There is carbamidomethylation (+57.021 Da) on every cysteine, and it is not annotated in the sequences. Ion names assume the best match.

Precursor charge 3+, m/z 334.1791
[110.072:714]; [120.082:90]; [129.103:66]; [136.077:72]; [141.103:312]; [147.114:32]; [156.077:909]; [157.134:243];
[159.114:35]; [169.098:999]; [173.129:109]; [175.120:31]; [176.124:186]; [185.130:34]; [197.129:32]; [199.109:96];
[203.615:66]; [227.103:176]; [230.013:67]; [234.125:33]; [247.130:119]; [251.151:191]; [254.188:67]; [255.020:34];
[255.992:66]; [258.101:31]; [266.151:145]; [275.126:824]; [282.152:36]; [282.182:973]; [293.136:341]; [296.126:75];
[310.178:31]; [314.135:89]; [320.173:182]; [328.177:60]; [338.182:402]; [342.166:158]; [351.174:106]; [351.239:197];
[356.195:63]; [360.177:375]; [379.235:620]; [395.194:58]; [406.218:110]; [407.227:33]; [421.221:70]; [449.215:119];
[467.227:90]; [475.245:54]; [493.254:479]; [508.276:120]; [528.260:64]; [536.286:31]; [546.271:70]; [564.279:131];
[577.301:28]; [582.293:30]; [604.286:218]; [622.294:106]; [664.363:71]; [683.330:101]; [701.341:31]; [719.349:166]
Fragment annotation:
156.077	y_1
293.136	y_2
406.218	y_3
203.615	y_3++
493.254	y_4
247.130	y_4++
622.294	y_5
719.349	y_6
360.177	y_6++
169.098	b_2
282.182	b_3
379.235	b_4
508.276	b_5
275.126	y_2-H2O
475.245	y_4-H2O
604.286	y_5-H2O
701.341	y_6-H2O
351.174	y_6-H2O++
577.301	b_6-H2O
141.103	a_2
254.188	a_3
351.239	a_4
328.177	prec-H2O+++
157.134	int AL-CO
185.130	int AL
199.109	int PE-CO
227.103	int PE
251.151	int LH
296.126	int PES-H2O
314.135	int PES
320.173	int SLH-H2O
338.182	int SLH
467.227	int ESLH
564.279	int PESLH
110.072	imm(H)
ID: PALPESLHH
Conf.: secure
Formula: C45H69N13O13 | Theoretical neutral mass: 999.5138 Da | Intensity explained: 83% | Order not shown by the fragments: P1-A2

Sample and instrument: organism=Homo sapiens. The fragmentation method was HCD.